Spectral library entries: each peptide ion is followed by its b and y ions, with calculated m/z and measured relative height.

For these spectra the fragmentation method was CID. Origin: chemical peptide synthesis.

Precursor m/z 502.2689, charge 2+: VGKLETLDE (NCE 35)
148.060;8 = y1 / 157.097;3 = b2 / 263.087;68 = y2 / 264.163;5 = b5^2 / 285.192;12 = b3 / 371.229;4 = b7^2 / 376.171;13 = y3 / 398.276;13 = b4
424.224;1 = y7^2 / 428.742;64 = b8^2 / 452.735;3 = y8^2 / 477.219;51 = y4 / 527.319;61 = b5 / 606.262;13 = y5 / 628.366;19 = b6 / 719.346;12 = y6
741.451;100 = b7 / 847.441;13 = y7 / 856.477;91 = b8 / 904.462;22 = y8

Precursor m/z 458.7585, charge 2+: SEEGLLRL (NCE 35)
132.102;1 = y1 / 217.082;57 = b2 / 288.203;26 = y2 / 346.124;20 = b3 / 350.721;6 = y6^2 / 393.211;66 = b7^2 / 401.287;45 = y3 / 403.146;5 = b4
415.243;3 = y7^2 / 514.371;8 = y4 / 516.230;16 = b5 / 571.393;52 = y5 / 629.314;8 = b6 / 700.435;100 = y6 / 785.415;20 = b7

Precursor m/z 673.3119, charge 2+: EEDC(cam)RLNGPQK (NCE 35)
259.092;1 = b2 / 372.224;8 = y3 / 429.246;14 = y4 / 486.756;100 = y8^2 / 487.703;3 = b8^2 / 536.230;2 = b9^2 / 543.289;9 = y5 / 544.269;34 = y9^2
600.259;6 = b10^2 / 608.791;21 = y10^2 / 656.373;21 = y6 / 690.251;5 = b5 / 803.335;7 = b6 / 812.474;3 = y7 / 917.378;20 = b7 / 972.504;3 = y8
974.400;10 = b8 / 1071.452;3 = b9 / 1087.531;4 = y9 / 1199.511;14 = b10

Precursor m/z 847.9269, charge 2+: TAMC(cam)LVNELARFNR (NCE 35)
289.162;12 = y2 / 304.133;9 = b3 / 436.230;65 = y3 / 453.251;7 = y7^2 / 464.163;14 = b4 / 510.273;16 = y8^2 / 559.807;42 = y9^2 / 577.247;28 = b5
592.331;12 = y4 / 616.349;47 = y10^2 / 630.315;14 = b11^2 / 663.369;14 = y5 / 676.316;23 = b6 / 696.364;40 = y11^2 / 703.850;12 = b12^2 / 760.871;37 = b13^2
761.885;37 = y12^2 / 776.453;79 = y6 / 790.359;14 = b7 / 797.403;37 = y13^2 / 905.495;14 = y7 / 919.401;28 = b8 / 1019.538;23 = y8 / 1032.485;14 = b9
1103.522;16 = b10 / 1118.607;16 = y9 / 1231.691;12 = y10 / 1259.624;58 = b11 / 1391.721;5 = y11 / 1406.692;23 = b12 / 1520.735;100 = b13 / 1522.762;9 = y12

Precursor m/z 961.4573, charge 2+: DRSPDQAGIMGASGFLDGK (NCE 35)
272.135;1 = b2 / 319.161;3 = y3 / 359.167;2 = b3 / 432.245;4 = y4 / 456.220;8 = b4 / 470.728;1 = b9^2 / 571.247;34 = b5 / 576.790;1 = y12^2
579.314;5 = y5 / 612.308;2 = y13^2 / 636.335;11 = y6 / 643.793;2 = b13^2 / 672.304;3 = b14^2 / 699.306;8 = b6 / 723.367;18 = y7 / 745.838;3 = b15^2
770.343;12 = b7 / 782.377;1 = y16^2 / 794.404;8 = y8 / 802.380;2 = b16^2 / 825.893;6 = y17^2 / 827.364;6 = b8 / 851.426;28 = y9 / 859.894;5 = b17^2
888.404;5 = b18^2 / 903.944;100 = y18^2 / 940.448;38 = b9 / 982.466;26 = y10 / 1071.489;28 = b10 / 1095.550;4 = y11 / 1128.510;9 = b11 / 1152.572;15 = y12
1199.547;26 = b12 / 1223.609;8 = y13 / 1286.579;11 = b13 / 1343.601;5 = b14 / 1351.667;30 = y14 / 1490.669;10 = b15 / 1563.747;6 = y16 / 1603.753;23 = b16
1650.779;6 = y17 / 1718.780;54 = b17 / 1775.802;5 = b18

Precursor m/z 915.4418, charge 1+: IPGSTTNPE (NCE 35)
359.156;3 = y3 / 456.245;4 = b5 / 557.293;6 = b6 / 561.251;1 = y5 / 671.336;100 = b7 / 705.305;2 = y7 / 768.389;5 = b8 / 802.358;29 = y8

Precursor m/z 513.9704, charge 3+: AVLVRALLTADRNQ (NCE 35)
171.113;9 = b2 / 261.119;2 = y2 / 270.187;2 = b5^2 / 284.197;4 = b3 / 302.146;6 = y5^2 / 352.670;27 = y6^2 / 362.247;16 = b7^2 / 383.265;3 = b4
409.212;14 = y7^2 / 417.220;3 = y3 / 418.789;33 = b8^2 / 465.754;3 = y8^2 / 469.313;31 = b9^2 / 501.272;1 = y9^2 / 504.832;27 = b10^2 / 532.247;33 = y4
539.366;2 = b5 / 562.345;3 = b11^2 / 579.323;4 = y10^2 / 603.284;19 = y5 / 610.404;3 = b6 / 628.857;17 = y11^2 / 640.396;9 = b12^2 / 685.399;100 = y12^2
697.417;19 = b13^2 / 704.332;22 = y6 / 723.488;12 = b7 / 817.416;10 = y7 / 836.572;13 = b8 / 937.619;2 = b9

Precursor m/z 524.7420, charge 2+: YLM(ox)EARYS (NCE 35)
269.113;8 = y2 / 277.155;25 = b2 / 386.668;35 = y6^2 / 390.689;7 = b6^2 / 424.190;17 = b3 / 425.214;16 = y3 / 443.210;15 = y7^2 / 472.221;29 = b7^2
496.251;21 = y4 / 553.233;7 = b4 / 624.270;5 = b5 / 625.294;48 = y5 / 772.329;100 = y6 / 780.371;17 = b6 / 885.413;4 = y7 / 943.434;2 = b7

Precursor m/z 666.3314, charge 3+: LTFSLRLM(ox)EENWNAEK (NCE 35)
215.139;4 = b2 / 489.776;1 = b8^2 / 583.743;1 = y9^2 / 618.818;3 = b10^2 / 640.285;4 = y10^2 / 647.315;2 = y5 / 718.425;8 = b6 / 761.358;2 = y6
768.879;1 = b12^2 / 774.877;8 = y12^2 / 818.393;20 = y13^2 / 861.419;1 = b14^2 / 891.928;100 = y14^2 / 925.941;1 = b15^2 / 942.451;11 = y15^2 / 1019.443;1 = y8

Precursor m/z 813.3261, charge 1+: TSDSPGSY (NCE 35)
269.113;3 = y2 / 326.135;1 = y3 / 391.146;2 = b4 / 423.187;100 = y4 / 488.199;3 = b5 / 510.219;16 = y5 / 545.220;4 = b6 / 625.246;4 = y6
632.252;29 = b7

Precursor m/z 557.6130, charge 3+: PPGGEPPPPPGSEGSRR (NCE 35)
175.119;2 = y1 / 195.113;1 = b2 / 238.140;4 = y4^2 / 309.156;3 = b4 / 423.215;2 = y8^2 / 438.198;35 = b5 / 471.741;7 = y9^2 / 475.274;4 = y4
520.268;20 = y10^2 / 535.251;25 = b6 / 568.794;19 = y11^2 / 604.316;1 = y5 / 617.320;100 = y12^2 / 632.304;2 = b7 / 681.842;2 = y13^2 / 710.352;8 = y14^2
729.357;4 = b8 / 738.863;32 = y15^2 / 748.370;7 = y7 / 787.390;37 = y16^2 / 845.422;7 = y8 / 942.475;4 = y9 / 1039.528;3 = y10